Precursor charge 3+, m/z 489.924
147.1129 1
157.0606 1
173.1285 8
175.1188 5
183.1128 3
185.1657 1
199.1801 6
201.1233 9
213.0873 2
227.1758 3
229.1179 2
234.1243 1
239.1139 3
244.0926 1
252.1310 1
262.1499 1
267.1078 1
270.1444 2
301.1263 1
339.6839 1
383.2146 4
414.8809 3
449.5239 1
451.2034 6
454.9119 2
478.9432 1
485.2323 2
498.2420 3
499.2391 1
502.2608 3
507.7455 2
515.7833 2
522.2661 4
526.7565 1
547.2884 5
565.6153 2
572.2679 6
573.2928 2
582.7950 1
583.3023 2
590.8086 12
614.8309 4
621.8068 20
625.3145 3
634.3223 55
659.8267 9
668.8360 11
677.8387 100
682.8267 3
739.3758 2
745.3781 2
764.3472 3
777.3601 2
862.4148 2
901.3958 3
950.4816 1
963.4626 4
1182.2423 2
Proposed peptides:
- ISSSLTSNRPYSR: near certain, 99%
Modified residues: none
Chemical formula: C61H102N20O22
Intensity explained: 66%
Backbone bonds with an ion: 8 of 12
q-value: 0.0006
Observed mass: 1466.750 Da
Stretches of unproven order: L5-N8, P10-Y11
Assigned peaks:
| m/z | ion |
|---|---|
| 173.1285 | a2 |
| 175.1188 | y1 |
| 183.1128 | b2-H2O |
| 201.1233 | b2 |
| 262.1499 | y2 |
| 270.1444 | b3-H2O |
| 339.6839 | y5(2+) |
| 522.2661 | y4 |
| 547.2884 | y9(2+) |
| 590.8086 | y10(2+) |
| 625.3145 | y11-H2O(2+) |
| 634.3223 | y11(2+) |
| 668.8360 | y12-H2O(2+) |
| 677.8387 | y12(2+) |
| 862.4148 | y7-NH3 |
| 963.4626 | y8-NH3 |

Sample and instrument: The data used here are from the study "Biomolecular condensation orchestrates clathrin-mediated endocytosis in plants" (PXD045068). Biological source: Arabidopsis thaliana. Recorded for this sample: strain: PSB-D; material: cell suspension culture. Digestion was done with trypsin. The instrument was Q Exactive.